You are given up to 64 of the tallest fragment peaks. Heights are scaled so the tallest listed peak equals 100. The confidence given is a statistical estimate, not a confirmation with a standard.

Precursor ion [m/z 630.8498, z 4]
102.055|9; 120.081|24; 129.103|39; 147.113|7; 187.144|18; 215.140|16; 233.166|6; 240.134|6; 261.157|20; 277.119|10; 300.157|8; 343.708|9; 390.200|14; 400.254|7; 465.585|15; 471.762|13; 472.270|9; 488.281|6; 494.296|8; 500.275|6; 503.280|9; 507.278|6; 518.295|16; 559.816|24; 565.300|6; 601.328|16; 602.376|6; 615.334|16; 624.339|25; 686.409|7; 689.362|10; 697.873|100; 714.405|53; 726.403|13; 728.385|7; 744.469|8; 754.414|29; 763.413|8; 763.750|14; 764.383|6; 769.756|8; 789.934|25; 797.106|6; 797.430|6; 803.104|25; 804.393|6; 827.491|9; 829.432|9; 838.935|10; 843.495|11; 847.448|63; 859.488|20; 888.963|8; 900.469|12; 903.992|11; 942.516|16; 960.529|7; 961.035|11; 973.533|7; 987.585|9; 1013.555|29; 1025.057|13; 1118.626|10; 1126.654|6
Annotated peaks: y_1 +K (147.113) | y_2 +N (261.157) | y_3 +E (390.200) | y_4 +K (518.295) | y_6 +IL (744.469) | y_7 +D (859.488) | y_8 +K (987.585) | y_8 2+ (494.296) | y_9 +M (1118.626) | y_9 2+ (559.816) | y_10 2+ +E (624.339) | y_11 2+ +F (697.873) | y_11 3+ (465.585) | y_12 2+ +L (754.414) | y_12 3+ (503.280) | y_13 2+ +A (789.934) | y_14 2+ +D (847.448) | y_14 3+ (565.300) | y_15 2+ +I (903.992) | y_16 2+ +L (960.529) | y_17 2+ +E (1025.057) | y_18 3+ +K (726.403) | y_20 3+ +TE (803.104) | b_2 +LT (215.140) | b_6 (714.405) | b_7 +I (827.491) | b_8 +D (942.516) | b_8 2+ (471.762) | b_9 +A (1013.555) | b_9 2+ (507.278) | b_15 2+ (888.963) | y_1-H2O (129.103) | y_10-H2O 2+ (615.334) | y_11-NH3 2+ (689.362) | y_14-NH3 2+ (838.935) | a_2 (187.144) | a_6 (686.409) | internal-FE (277.119) | internal-IDA (300.157) | internal-EKEL (500.275) | imm. E (102.055) | imm. F (120.081) | y_16 2+ isotope (961.035)
Likeliest peptide: LTEKELIDALFEMKDILKENK (confidence 0.99)
Modifications: none
Elemental formula: C113H190N26O36S
Calculated mass: 2519.3557 Da
Error: +5.7 ppm
Intensity explained: 82%
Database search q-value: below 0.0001
From protein: Modulator of DNA gyrase (MMP1525, Q6LX28)
Protein positions: 111-131
Taxon: Methanococcus maripaludis
Measured neutral mass: 2519.370 Da

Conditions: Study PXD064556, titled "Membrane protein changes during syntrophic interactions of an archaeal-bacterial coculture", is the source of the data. The study's record names Nitratidesulfovibrio vulgaris str. Hildenborough and Methanococcus maripaludis S2. The sample: treatment: monoculture; material: whole cells; medium: CCMA medium, anaerobic, 37 °C; time: stationary phase. Cleavage enzyme: trypsin. For these measurements the instrument was Orbitrap Exploris 480 and fragmentation was done by HCD.